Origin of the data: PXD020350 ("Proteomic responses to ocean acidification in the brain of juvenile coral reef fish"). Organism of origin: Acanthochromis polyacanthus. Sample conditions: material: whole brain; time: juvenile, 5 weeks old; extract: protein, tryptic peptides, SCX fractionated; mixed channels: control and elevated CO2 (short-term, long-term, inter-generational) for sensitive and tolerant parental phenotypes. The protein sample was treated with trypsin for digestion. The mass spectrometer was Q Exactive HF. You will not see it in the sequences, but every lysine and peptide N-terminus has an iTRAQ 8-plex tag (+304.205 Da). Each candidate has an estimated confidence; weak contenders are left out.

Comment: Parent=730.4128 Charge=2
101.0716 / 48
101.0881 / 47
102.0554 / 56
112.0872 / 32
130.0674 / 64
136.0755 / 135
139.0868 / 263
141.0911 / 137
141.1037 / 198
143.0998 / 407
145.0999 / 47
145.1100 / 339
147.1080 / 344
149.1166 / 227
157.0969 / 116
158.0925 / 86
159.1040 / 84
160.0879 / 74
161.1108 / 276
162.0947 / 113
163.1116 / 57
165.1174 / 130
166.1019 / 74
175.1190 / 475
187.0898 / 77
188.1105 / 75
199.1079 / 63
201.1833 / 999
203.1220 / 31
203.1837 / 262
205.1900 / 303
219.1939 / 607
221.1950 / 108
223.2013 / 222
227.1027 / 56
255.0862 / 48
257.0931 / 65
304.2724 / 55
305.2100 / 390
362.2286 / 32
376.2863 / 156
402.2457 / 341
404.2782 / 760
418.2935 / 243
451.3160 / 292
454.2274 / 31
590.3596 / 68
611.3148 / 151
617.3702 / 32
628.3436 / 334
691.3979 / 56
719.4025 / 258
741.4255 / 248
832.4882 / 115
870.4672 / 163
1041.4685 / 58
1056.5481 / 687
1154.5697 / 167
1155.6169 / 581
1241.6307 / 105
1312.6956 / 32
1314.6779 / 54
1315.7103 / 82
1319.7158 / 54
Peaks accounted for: 175.1190 -> y1 +R, 402.2457 -> y4 +GGL, 628.3436 -> y6 +PE, 741.4255 -> y7 +I, 870.4672 -> y8 +E, 1056.5481 -> y9 +W, 404.2782 -> b1 +V, 590.3596 -> b2 +W, 719.4025 -> b3 +E, 832.4882 -> b4 +I, 158.0925 -> y1-NH3, 611.3148 -> y6-NH3, 376.2863 -> a1, 454.2274 -> internal-PEGGL, 102.0554 -> imm. E, 112.0872 -> imm. R-NH3, 305.2100 -> whole tag
Rank 1: VWEIPEGGLR [99%]
Elemental formula: C60[13C]7H106N17[15N]O18
Theoretical neutral mass: 1458.8138 Da
Share of listed intensity explained: 35%
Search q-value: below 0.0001
Species: Acanthochromis polyacanthus
Order not shown by the fragments: P5-E6, G7-L9